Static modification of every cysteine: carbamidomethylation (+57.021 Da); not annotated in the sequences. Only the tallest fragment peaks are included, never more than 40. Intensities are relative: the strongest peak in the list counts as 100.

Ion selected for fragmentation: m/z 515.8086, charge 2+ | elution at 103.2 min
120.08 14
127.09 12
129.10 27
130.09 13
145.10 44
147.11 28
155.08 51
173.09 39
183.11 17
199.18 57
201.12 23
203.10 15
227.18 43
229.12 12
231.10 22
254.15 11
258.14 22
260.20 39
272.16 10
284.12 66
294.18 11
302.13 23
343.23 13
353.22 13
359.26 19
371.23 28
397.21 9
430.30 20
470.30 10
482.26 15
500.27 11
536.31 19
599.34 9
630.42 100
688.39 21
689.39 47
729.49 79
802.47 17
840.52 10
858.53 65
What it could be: {"ATEVLSAVLK": 0.99}
PTMs: none
Share of listed intensity explained: 71%
Organism: Homo sapiens
Precursor neutral mass: 1029.603 Da
Residues whose order the peaks leave open: A1-T2, L5-S6
Peak assignments: y1+ 147.11; y2+ 260.20; y3+ 359.26; y4+ 430.30; y6+ 630.42; y7+ 729.49; y8+ 858.53; b2+ 173.09; b3+ 302.13; y1-H2O+ 129.10; y1-NH3+ 130.09; y8-H2O+ 840.52; b2-H2O+ 155.08; b3-H2O+ 284.12; a2+ 145.10; LS-H2O internal 183.11; LS internal 201.12; TE-CO internal 203.10; EV internal 229.12; TE internal 231.10; LSA-H2O internal 254.15; SAV internal 258.14; LSA internal 272.16; VLSA internal 371.23

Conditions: Source organism: Homo sapiens. Sample details: run type: fraction series; strain: HEK293; material: cells; dose: 250 µg peptide; fraction: 05. Proteins were proteolysed with trypsin. The peptide ions were fragmented by HCD.